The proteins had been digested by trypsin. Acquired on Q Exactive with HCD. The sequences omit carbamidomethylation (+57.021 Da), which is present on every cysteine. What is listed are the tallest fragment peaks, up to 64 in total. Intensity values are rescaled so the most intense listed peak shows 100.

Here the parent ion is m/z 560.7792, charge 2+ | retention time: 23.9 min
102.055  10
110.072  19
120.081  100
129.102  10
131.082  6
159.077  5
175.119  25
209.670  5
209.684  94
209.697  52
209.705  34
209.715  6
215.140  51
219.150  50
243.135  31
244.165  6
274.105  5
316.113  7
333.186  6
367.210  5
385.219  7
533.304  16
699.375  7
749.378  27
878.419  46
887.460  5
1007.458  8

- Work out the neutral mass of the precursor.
  Subtract 1.00728 from the m/z and multiply the result by 2: 1119.544 Da.

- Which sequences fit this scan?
  LEESESLASR
Confidence: very high
Runners-up: none

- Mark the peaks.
  y1 = 175.12; y3 = 333.19; y5 = 533.30; y7 = 749.38; y8 = 878.42; y9 = 1007.46; b2 = 243.14; a2 = 215.14; imm E = 102.06

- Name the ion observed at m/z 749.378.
  m/z 749.378: y7, the last 7 residues (SESLASR), charge 1+.

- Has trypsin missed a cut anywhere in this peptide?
  None.

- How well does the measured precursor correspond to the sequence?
  The error is +2.7 ppm relative to the theoretical m/z of 560.7777.

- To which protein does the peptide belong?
  Paramyosin (A0A1I8ISG5), residues 1699 to 1708 (other genes whose proteins hold it: 3).